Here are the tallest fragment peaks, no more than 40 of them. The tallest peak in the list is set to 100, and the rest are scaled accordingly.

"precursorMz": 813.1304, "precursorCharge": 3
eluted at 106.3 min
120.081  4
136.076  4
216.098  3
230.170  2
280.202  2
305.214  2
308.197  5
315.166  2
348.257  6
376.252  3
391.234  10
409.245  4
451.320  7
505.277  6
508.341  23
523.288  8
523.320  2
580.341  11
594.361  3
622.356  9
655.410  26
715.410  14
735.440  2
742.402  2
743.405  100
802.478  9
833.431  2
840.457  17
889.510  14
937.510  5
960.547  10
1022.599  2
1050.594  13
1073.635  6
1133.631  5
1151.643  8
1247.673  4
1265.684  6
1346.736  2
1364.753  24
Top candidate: [TMTpro]-AFGYPPLTNVLASFFGK[TMTpro] 99%
Modified residues: a TMTpro tag on the N-terminus and a TMTpro tag on K17
Precursor error: -0.4 ppm
Share of listed intensity explained: 92%
Cleavages seen: 16 of 16
Explained peaks: 451.320 y1 | 508.341 y2 | 655.410 y3 | 802.478 y4 | 889.510 y5 | 960.547 y6 | 1073.635 y7 | 376.252 b1 | 523.320 b2 | 580.341 b3 | 743.405 b4 | 840.457 b5 | 937.510 b6 | 1050.594 b7 | 1151.643 b8 | 1265.684 b9 | 1364.753 b10 | 1133.631 b8-18 | 1247.673 b9-18 | 1346.736 b10-18 | 348.257 a1 | 715.410 a4 | 1022.599 a7 | 216.098 internal-TN | 308.197 internal-PPL | 315.166 internal-TNV | 409.245 internal-PPLT | 523.288 internal-PPLTN | 622.356 internal-PPLTNV | 120.081 immonium F | 136.076 immonium Y | 305.214 intact tag

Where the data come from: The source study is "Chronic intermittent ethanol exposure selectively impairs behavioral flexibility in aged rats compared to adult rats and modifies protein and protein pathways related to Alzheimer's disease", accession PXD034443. Sample origin: Rattus norvegicus. Sample conditions: material: hippocampus; time: aged (70 weeks old at start); tmt mix: ethanol gavage and water gavage rats; fraction: 15. Peptides were generated by digestion with trypsin. The spectra were recorded on Q Exactive HF.